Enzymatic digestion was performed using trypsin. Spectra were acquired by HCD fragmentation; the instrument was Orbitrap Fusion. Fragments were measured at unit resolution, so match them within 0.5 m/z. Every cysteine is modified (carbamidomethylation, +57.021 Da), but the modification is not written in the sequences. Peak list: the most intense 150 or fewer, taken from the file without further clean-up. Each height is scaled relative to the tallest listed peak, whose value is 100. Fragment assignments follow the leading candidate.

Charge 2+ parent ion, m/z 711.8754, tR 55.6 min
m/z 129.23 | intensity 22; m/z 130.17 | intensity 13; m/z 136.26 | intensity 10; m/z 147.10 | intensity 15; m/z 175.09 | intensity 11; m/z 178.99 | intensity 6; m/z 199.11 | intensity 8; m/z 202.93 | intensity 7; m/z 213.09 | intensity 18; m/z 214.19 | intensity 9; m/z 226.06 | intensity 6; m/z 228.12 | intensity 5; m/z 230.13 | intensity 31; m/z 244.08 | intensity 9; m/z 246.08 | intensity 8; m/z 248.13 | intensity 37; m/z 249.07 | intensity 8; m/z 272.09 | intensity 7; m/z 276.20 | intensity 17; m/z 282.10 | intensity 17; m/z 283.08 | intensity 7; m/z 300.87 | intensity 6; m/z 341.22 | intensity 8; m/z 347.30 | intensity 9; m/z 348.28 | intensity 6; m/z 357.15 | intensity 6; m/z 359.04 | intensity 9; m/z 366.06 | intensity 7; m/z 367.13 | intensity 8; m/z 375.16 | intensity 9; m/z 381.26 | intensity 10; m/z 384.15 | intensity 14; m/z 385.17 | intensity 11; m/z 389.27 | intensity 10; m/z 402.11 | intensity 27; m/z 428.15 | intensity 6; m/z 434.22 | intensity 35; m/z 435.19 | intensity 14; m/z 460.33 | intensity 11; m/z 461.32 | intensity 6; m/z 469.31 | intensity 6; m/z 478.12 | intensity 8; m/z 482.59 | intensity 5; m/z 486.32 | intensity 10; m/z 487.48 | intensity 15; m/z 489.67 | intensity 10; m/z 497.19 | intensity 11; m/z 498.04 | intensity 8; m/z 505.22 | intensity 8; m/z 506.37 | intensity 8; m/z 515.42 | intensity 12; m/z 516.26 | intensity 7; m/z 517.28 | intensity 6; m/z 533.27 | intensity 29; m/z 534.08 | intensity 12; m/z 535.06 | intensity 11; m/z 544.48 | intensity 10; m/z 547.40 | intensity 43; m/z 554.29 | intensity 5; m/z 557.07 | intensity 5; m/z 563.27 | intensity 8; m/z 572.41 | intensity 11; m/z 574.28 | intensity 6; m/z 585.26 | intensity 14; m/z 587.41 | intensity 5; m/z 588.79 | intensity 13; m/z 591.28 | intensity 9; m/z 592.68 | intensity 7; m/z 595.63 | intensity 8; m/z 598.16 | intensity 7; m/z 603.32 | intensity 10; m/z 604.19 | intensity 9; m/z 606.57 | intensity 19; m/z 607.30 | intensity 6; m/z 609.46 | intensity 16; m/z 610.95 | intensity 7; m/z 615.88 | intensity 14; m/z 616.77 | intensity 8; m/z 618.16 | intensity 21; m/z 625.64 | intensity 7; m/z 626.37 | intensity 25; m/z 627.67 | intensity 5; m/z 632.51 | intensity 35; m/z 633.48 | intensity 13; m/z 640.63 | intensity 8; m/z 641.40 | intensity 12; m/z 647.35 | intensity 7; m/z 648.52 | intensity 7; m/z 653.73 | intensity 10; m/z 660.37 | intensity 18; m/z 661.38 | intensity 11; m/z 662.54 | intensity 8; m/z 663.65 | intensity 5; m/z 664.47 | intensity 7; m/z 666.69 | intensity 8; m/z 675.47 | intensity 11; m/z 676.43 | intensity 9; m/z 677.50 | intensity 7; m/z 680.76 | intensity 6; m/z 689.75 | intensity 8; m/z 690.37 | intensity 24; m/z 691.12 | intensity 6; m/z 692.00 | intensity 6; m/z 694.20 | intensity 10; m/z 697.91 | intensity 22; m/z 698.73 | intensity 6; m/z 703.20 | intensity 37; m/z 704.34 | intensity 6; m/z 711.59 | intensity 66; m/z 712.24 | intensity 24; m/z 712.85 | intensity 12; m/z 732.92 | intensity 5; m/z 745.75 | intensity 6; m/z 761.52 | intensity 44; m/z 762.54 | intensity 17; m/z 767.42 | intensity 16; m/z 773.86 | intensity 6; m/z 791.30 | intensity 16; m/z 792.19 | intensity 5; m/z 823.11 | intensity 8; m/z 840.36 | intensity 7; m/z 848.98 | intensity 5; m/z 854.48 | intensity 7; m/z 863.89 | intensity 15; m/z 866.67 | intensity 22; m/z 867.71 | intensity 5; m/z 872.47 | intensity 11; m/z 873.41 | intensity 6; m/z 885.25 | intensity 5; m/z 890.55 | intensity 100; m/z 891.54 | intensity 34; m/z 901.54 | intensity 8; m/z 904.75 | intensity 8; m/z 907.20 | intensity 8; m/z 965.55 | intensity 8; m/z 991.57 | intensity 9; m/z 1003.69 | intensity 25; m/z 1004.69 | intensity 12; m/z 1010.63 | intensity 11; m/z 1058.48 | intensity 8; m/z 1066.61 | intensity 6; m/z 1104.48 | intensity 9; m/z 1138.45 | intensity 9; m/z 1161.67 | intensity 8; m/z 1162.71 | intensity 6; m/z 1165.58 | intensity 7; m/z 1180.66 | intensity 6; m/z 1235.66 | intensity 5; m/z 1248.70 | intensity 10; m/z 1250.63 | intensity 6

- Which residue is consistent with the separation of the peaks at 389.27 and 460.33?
  It works out to 71.06, which fits alanine (A) (residue mass 71.04).

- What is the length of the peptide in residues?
  14 residues long.

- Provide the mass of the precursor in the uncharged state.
  Computed: 1421.736 Da. Method: (m/z − 1.00728) × 2.

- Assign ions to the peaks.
  y2+: 276.20
y3+: 389.27
y4+: 460.33
y5+: 547.40
y6+: 660.37
y7+: 761.52
y7++: 381.26
y8+: 890.55
y9+: 1003.69
y11+: 1161.67
b6+: 533.27
b3-H2O+: 244.08
b5-H2O+: 402.11
a2+: 147.10
a6+: 505.22
b2+ or y1+: 175.09
y12+ or b13+: 1248.70
parent-H2O++: 703.20
b6+ 13C: 534.08
y7+ 13C: 762.54
y8+ 13C: 891.54
y9+ 13C: 1004.69
y11+ 13C: 1162.71

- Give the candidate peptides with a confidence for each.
  SSSGTIETLSAITR
Confidence: 99%
Alternative assignments: none

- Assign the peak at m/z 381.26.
  The peak at m/z 381.26 belongs to y7++, i.e. the last 7 residues (TLSAITR), charge 2+.

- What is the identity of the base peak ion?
  The signal at m/z 890.55 corresponds to y8+, namely the last 8 residues (ETLSAITR), charge 1+.

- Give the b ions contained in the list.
  b6.